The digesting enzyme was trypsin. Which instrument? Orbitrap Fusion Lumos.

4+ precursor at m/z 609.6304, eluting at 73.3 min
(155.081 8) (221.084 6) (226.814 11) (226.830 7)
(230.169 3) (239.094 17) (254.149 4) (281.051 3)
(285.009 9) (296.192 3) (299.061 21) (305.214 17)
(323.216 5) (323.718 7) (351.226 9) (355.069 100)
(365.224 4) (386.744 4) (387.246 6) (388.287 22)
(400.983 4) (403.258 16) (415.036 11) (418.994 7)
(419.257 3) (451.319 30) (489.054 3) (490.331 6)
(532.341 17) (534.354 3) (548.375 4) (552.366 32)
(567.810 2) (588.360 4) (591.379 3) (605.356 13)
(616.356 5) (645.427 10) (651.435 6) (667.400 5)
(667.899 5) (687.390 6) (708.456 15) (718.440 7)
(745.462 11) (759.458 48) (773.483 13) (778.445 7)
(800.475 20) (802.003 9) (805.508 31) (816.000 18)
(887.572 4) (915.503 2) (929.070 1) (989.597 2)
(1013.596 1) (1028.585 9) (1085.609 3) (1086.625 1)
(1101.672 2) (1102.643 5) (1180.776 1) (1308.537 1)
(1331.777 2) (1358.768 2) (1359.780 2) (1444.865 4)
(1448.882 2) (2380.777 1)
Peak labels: 254.149: internal-PGV, 305.214: whole tag, 365.224: b_6^2, 403.258: y_5^2, 451.319: y_1, 534.354: y_2-18, 552.366: y_2, 588.360: a_5, 605.356: internal-DGK[TMTpro], 616.356: b_5, 651.435: y_3, 708.456: y_4, 718.440: internal-LDGK[TMTpro], 759.458: b_11^2, 800.475: b_7, 805.508: y_5, 816.000: b_12^2, 1028.585: b_9, 1085.609: b_10
Peptide: IAFRQLALDGK[TMTpro]LPGVTK[TMTpro]
Assignment confidence: high
Precursor error: +0.2 ppm | Explained intensity: 42% | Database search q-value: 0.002 | Source protein: Small ribosomal subunit protein uS14 (rpsN, A0A1Z3N631) | Position in protein: 82-98 | Measured neutral mass: 2434.492 Da | Order not fixed by the main ion series: I1-Q5, L8-D9